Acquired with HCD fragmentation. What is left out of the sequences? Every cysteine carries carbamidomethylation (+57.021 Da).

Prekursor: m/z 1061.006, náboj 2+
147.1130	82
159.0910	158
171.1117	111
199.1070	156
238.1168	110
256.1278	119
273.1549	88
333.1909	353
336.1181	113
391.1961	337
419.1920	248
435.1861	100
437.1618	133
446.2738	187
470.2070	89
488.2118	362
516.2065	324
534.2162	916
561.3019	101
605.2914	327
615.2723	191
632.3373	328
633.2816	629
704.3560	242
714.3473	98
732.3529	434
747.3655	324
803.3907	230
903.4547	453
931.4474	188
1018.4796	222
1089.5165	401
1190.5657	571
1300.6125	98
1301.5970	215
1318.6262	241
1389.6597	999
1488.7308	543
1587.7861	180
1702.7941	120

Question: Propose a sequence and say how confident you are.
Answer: PTGYDVVAQTADGVDADLWK
Estimated probability: 99%
Next best: none

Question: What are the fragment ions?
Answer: y1 = 147.11; y2 = 333.19; y3 = 446.27; y4 = 561.30; y5 = 632.34; y6 = 747.37; y8 = 903.45; y9 = 1018.48; y10 = 1089.52; y11 = 1190.57; y12 = 1318.63; y13 = 1389.66; y14 = 1488.73; y15 = 1587.79; b2 = 199.11; b3 = 256.13; b4 = 419.19; b5 = 534.22; b6 = 633.28; b7 = 732.35; b8 = 803.39; b9 = 931.45; y12-H2O = 1300.61; y12-NH3 = 1301.60; b3-H2O = 238.12; b5-H2O = 516.21; b6-H2O = 615.27; b7-H2O = 714.35; a2 = 171.11; a4 = 391.20; a6 = 605.29; a7 = 704.36; int(GYD) = 336.12; int(GYDV) = 435.19; int(TGYD) = 437.16; Imm-W = 159.09

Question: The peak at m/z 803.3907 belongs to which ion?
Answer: m/z 803.3907 is labelled b8, which refers to the first 8 residues (PTGYDVVA), charge 1+.

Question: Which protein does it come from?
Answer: Multivesicular body subunit 12B (MVB12B, Q9H7P6), residues 63 to 82.

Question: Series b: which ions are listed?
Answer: b2, b3, b4, b5, b6, b7, b8 and b9.